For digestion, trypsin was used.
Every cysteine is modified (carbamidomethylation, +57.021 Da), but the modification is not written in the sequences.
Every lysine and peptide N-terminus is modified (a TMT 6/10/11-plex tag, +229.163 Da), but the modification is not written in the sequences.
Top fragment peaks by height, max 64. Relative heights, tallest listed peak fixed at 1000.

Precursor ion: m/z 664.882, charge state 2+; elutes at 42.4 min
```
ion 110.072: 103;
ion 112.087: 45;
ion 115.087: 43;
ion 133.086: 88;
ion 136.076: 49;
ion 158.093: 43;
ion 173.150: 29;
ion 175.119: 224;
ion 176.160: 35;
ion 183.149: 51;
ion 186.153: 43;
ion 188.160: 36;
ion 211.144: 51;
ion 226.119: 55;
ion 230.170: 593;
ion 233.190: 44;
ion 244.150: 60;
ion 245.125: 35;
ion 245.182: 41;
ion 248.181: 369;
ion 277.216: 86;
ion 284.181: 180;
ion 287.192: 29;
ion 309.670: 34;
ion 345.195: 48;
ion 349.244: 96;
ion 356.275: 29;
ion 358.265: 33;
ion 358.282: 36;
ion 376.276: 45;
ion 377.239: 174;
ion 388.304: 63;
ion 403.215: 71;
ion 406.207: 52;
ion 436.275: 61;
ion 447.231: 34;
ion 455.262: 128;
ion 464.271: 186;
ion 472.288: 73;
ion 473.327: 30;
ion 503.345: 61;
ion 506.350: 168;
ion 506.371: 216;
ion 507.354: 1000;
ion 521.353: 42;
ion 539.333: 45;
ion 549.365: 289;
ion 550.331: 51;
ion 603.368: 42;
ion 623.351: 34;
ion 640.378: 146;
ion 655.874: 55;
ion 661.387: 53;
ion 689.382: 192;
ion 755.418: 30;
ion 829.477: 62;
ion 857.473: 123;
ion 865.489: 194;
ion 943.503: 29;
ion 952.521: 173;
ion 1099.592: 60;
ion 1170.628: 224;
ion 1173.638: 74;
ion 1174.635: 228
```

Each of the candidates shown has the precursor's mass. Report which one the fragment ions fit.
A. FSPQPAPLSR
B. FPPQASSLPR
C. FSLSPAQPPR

Choose A, FSPQPAPLSR.

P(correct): 0.99
Explained peaks: 175.119 = y1, 472.288 = y4, 640.378 = y6, 865.489 = y8, 952.521 = y9, 377.239 = b1, 464.271 = b2, 689.382 = b4, 857.473 = b6, 158.093 = y1-NH3, 245.125 = y2-NH3, 455.262 = y4-NH3, 623.351 = y6-NH3, 349.244 = a1, 436.275 = a2, 661.387 = a4, 829.477 = a6, 655.874 = parent-H2O²⁺, 112.087 = imm(R-NH3), 230.170 = whole tag